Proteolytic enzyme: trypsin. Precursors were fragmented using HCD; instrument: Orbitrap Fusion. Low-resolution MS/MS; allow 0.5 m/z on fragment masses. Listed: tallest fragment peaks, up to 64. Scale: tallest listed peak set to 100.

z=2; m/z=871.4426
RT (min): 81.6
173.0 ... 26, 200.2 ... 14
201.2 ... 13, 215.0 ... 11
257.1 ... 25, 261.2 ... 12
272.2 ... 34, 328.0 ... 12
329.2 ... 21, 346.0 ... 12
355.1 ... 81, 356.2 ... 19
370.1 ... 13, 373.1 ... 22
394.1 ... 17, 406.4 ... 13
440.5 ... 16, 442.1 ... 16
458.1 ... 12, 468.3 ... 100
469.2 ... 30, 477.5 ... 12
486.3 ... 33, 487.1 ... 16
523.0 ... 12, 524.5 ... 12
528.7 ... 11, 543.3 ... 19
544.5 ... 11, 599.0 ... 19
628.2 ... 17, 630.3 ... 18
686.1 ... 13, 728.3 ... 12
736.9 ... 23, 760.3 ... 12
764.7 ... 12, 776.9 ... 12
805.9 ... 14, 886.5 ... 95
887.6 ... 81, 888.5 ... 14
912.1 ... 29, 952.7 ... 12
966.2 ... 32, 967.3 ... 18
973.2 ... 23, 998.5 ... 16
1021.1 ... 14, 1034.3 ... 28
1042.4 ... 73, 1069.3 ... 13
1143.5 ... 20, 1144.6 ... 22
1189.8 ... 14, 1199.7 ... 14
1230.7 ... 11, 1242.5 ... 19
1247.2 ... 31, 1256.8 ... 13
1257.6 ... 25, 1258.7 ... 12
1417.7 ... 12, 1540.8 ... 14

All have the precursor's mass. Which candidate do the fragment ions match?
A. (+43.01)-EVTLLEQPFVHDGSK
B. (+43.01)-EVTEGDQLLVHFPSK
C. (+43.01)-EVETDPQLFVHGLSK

The answer is (+43.01)-EVTLLEQPFVHDGSK, option A.

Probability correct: 0.90
Matched peaks:
468.3,b4-H2O
886.5,y8
355.1,b3-H2O
272.2,b2
486.3,b4
469.2,b4-H2O 13C
173.0,b1
373.1,b3
1143.5,y10
356.2,b3-H2O 13C
543.3,y5
1199.7,b10
1256.8,y11
406.4,y4
728.3,b6
458.1,a4